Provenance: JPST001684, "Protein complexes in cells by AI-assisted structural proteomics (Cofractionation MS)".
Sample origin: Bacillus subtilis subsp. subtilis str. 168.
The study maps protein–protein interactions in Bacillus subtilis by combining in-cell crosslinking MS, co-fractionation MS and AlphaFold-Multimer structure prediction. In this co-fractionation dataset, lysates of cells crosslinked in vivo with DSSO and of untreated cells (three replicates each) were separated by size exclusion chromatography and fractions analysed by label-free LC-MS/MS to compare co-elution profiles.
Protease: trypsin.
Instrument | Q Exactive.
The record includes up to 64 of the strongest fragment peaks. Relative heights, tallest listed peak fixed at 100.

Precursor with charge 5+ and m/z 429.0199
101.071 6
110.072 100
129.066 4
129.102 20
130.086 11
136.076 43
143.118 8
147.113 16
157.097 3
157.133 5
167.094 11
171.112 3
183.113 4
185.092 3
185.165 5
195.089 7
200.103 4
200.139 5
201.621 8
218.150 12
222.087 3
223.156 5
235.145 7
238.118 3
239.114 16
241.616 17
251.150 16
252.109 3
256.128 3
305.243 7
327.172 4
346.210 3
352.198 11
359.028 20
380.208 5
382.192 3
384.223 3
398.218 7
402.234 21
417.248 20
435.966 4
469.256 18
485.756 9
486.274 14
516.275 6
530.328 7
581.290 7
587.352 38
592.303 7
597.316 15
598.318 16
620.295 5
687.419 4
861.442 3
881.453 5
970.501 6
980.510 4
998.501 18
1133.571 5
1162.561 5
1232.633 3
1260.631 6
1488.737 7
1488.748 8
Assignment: THLMHAIGHYVIDHNPSAK
Chance of being right: 99%
Also possible: nothing close
Bond coverage: 12 of 18; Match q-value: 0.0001; Observed mass: 2140.063 Da
Interpreted peaks: 110.072 [imm H], 129.102 [y1-H2O+], 130.086 [y1-NH3+], 136.076 [imm Y], 143.118 [int(IG-CO)], 147.113 [y1+], 157.097 [int(PS-CO)], 167.094 [int(GH-CO)], 171.112 [int(IG)], 185.092 [int(PS)], 195.089 [int(GH)], 200.139 [y2-H2O+], 201.621 [y4++], 218.150 [y2+], 223.156 [int(HL-CO)], 238.118 [int(PSA-H2O)], 239.114 [b2+], 251.150 [int(HL)], 252.109 [int(HN)], 256.128 [int(PSA)], 327.172 [y6++], 352.198 [b3+], 382.192 [int(HLM)], 384.223 [y4-H2O+], 402.234 [y4+], 516.275 [y5+], 581.290 [b10++], 592.303 [a5+], 620.295 [b5+], 861.442 [b8+], 881.453 [y8+], 970.501 [a9+], 980.510 [y9+], 998.501 [b9+], 1232.633 [a11+], 1260.631 [b11+], 1488.737 [b13+]